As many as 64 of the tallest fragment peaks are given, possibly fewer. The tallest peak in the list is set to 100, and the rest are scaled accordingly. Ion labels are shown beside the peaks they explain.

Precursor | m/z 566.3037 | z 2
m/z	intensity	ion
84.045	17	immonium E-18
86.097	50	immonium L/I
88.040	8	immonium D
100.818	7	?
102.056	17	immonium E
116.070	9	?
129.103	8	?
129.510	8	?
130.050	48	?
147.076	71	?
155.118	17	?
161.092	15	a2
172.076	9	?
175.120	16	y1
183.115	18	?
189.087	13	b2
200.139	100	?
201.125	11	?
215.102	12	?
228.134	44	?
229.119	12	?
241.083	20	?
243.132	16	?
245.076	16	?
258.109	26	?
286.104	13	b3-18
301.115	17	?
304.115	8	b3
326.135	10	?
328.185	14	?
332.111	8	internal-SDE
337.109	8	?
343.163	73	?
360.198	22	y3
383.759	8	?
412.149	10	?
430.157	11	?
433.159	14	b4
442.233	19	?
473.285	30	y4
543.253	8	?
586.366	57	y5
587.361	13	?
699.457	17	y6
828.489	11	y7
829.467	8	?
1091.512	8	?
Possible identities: {"TSDEILLANR": "low", "TSDELLLANR": "low"}
Leucine and isoleucine cannot be told apart here.
Observed mass: 1130.593 Da

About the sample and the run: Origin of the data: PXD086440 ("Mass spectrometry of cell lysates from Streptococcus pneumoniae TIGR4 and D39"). The study's record names Streptococcus pneumoniae TIGR4 and Streptococcus pneumoniae D39. Conditions of this sample: strain: D39; genotype: wild type; material: cell lysate; extract: size-exclusion fractions 4-5, >10 kDa, SDS-PAGE band. The proteins had been digested by trypsin. The measurements were made on Q Exactive HF.